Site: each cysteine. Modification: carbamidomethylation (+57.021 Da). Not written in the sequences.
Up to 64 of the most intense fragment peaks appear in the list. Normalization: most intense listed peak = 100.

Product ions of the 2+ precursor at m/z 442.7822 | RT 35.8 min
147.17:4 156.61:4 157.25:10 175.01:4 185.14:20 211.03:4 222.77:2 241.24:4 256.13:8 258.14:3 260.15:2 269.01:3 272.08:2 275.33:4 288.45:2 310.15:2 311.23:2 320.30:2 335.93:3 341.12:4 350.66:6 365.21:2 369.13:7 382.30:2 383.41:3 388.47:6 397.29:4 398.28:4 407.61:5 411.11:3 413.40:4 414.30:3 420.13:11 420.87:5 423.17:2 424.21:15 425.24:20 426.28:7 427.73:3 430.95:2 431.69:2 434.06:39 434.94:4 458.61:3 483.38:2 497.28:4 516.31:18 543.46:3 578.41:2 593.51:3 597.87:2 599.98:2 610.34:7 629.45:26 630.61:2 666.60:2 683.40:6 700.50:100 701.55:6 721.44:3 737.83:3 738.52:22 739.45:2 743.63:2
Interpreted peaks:
| m/z | ion |
|---|---|
| 147.17 | y1 |
| 157.25 | a2 |
| 185.14 | b2 |
| 256.13 | b3 |
| 258.14 | y2-NH3 |
| 275.33 | y2 |
| 434.06 | precursor-H2O++ |
| 497.28 | b5 |
| 516.31 | y4 |
| 593.51 | b6-NH3 |
| 610.34 | b6 |
| 629.45 | y5 |
| 630.61 | y5 isotope |
| 700.50 | y6 |
| 701.55 | y6 isotope |
| 721.44 | b7-NH3 |
| 738.52 | b7 |
| 739.45 | b7 isotope |
Proposed sequence: LAALQIQK
Est. probability: 99%
Not ruled out: none
Modified residues: none
Molecular formula: C40H73N11O11
Precursor error: +0.8 ppm
Matched intensity: 60%
Bond coverage: 6 of 7
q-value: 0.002
Protein: Dynein regulatory complex protein 11 (Iqca1, Q9CUL5)
Residues: 208-215
Organism: Mus musculus
Observed mass: 883.550 Da
Residues whose order the peaks leave open: L1-A2

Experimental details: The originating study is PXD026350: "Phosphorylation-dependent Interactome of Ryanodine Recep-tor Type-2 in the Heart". The material is from Mus musculus. The study maps proteins that bind the cardiac ryanodine receptor RyR2 in mouse ventricles and asks how phosphorylation at serine 2814 changes these interactions. Wild-type ventricular lysates were pulled down with anti-RyR2 antibody, IgG isotype control or beads only. Parallel anti-RyR2 pull-downs were done from wild-type, S2814A (non-phosphorylatable) and S2814D (phosphomimetic) knock-in mice. The sample: material: heart ventricle lysate; treatment: anti-RyR2 antibody. Proteins were subjected to digestion with trypsin. Setup: LTQ Orbitrap Discovery, CID. Fragment m/z values are accurate only to about 0.5.